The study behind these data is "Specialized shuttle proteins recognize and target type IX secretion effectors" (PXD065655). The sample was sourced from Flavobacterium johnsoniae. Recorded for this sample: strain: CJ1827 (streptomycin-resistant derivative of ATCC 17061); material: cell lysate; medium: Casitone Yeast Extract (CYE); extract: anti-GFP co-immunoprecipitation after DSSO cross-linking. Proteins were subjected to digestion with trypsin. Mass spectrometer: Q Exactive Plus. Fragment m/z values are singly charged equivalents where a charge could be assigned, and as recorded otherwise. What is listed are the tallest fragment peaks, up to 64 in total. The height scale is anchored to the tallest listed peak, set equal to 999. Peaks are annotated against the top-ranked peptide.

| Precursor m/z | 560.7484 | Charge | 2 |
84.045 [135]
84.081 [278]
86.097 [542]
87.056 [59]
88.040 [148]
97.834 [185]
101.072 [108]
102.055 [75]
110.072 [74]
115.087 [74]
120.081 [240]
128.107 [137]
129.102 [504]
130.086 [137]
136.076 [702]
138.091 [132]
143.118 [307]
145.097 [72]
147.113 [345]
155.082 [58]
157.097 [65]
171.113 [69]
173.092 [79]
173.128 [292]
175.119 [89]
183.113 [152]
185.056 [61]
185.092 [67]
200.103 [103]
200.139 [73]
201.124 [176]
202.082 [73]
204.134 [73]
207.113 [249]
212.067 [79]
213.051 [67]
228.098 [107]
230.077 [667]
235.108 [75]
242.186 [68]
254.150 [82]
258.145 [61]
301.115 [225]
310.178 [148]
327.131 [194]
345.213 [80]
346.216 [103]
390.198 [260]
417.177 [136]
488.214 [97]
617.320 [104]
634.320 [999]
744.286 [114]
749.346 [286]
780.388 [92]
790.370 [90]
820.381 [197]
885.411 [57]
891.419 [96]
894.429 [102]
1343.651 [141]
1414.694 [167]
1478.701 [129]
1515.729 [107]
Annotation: 147.113 -> y_1, 390.198 -> y_3, 634.320 -> y_5, 749.346 -> y_6, 820.381 -> y_7, 891.419 -> y_8, 230.077 -> b_2, 301.115 -> b_3, 129.102 -> y_1-H2O, 130.086 -> y_1-NH3, 200.139 -> y_2-H2O, 201.124 -> y_2-NH3, 212.067 -> b_2-H2O, 213.051 -> b_2-NH3, 88.040 -> a_1, 202.082 -> a_2, 417.177 -> int. PFD(cam), 488.214 -> int. PFD(cam)A, 84.081 -> imm K-NH3, 87.056 -> imm N, 120.081 -> imm F
First choice: DNAADPFD(cam)AK 75% or anything else 25%
Precursor neutral mass: 1119.482 Da